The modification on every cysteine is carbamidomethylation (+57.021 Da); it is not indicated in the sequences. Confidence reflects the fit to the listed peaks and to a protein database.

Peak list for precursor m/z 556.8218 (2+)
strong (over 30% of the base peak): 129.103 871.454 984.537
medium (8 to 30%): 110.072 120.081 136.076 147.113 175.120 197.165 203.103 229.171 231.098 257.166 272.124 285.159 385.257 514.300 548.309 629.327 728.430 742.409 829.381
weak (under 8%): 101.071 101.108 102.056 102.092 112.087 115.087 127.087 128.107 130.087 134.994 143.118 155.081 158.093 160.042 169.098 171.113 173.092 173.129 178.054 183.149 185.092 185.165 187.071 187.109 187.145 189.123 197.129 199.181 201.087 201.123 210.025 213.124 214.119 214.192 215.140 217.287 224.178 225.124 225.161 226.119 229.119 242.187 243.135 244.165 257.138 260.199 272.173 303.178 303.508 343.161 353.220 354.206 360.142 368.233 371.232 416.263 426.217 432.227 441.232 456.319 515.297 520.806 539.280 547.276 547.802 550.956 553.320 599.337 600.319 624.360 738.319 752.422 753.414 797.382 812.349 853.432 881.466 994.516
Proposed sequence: KIELDEPIR
Estimated confidence: firm, 99%
Mods: none
Calculated mass: 1111.6237 Da
Error: +4.8 ppm
Explained intensity: 34%
Cleavages seen: 7 of 8
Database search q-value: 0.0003
Measured neutral mass: 1111.629 Da
Order not shown by the fragments: P7-I8
Annotation:
871.45  y7
984.54  y8
175.12  y1
514.30  y4
742.41  y6
548.31  parent-NH3(2+)
629.33  y5
385.26  y3
101.11  a1
242.19  b2
102.06  imm(E)
599.34  b5
224.18  b2-H2O
371.23  b3
368.23  y3-NH3
214.19  a2
225.16  b2-NH3
158.09  y1-NH3
112.09  imm(R-NH3)
354.21  b3-NH3
353.22  b3-H2O

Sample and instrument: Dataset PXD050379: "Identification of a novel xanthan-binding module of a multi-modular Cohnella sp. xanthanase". Sample origin: Cohnella sp. Experimental condition: strain: 56 VKM B-36720; genome: JAZDQE000000000; material: culture supernatant (secretome); extract: in-gel tryptic digest. The protease here was trypsin. Tandem mass spectra were obtained on Q Exactive HF by means of HCD fragmentation.